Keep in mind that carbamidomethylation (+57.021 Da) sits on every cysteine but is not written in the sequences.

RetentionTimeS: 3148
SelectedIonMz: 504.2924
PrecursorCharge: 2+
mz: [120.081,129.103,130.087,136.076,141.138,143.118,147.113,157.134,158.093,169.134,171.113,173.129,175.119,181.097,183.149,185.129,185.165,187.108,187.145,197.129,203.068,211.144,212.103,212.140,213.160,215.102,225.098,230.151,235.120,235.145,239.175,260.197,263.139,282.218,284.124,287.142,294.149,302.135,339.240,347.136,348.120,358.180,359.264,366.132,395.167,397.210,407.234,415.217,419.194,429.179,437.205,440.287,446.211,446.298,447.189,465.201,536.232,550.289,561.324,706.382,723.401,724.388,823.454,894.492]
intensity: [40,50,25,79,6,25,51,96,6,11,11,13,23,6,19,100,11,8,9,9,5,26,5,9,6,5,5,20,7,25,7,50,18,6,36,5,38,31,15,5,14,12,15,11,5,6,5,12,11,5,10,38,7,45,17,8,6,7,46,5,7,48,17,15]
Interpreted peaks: 147.11 -> y1+, 260.20 -> y2+, 359.26 -> y3+, 446.30 -> y4+, 561.32 -> y5+, 724.39 -> y6+, 823.45 -> y7+, 894.49 -> y8+, 185.13 -> b2+, 129.10 -> y1-H2O+, 130.09 -> y1-NH3+, 706.38 -> y6-H2O+, 157.13 -> a2+, 143.12 -> internal AV-CO, 171.11 -> internal AV, 185.17 -> internal VI-CO, 187.11 -> internal SV, 203.07 -> internal N(+0.98)S, 213.16 -> internal VI, 235.15 -> internal VY-CO, 263.14 -> internal VY, 284.12 -> internal N(+0.98)SV-H2O, 302.14 -> internal N(+0.98)SV, 348.12 -> internal YN(+0.98)S-H2O, 366.13 -> internal YN(+0.98)S, 415.22 -> internal N(+0.98)SVI, 465.20 -> internal VYN(+0.98)S, 136.08 -> Imm-Y
Putative IDs:
1. IAVYN(+0.98)SVIK, confident, 99%
Modifications: deamidation on N5
Formula: C47H78N10O14
Calculated monoisotopic mass: 1006.5699 Da
Precursor error: +0.3 ppm
Matched intensity: 67%
Bonds covered: 8 of 8
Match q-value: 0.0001
Organism: Proteus mirabilis
Order taken from the database: none

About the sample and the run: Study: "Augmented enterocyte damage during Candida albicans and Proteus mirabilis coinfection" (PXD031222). Species in the dataset: Candida albicans and Proteus mirabilis HI4320. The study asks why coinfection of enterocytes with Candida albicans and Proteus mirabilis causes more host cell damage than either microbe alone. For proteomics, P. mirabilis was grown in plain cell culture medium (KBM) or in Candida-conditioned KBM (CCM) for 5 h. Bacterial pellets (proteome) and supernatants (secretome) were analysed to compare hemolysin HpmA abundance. Conditions of this sample: strain: HI4320; medium: KBM cell culture medium; treatment: none (unconditioned medium); time: 5 h. Digestion protease: trypsin. The mass spectrometer was Q Exactive HF.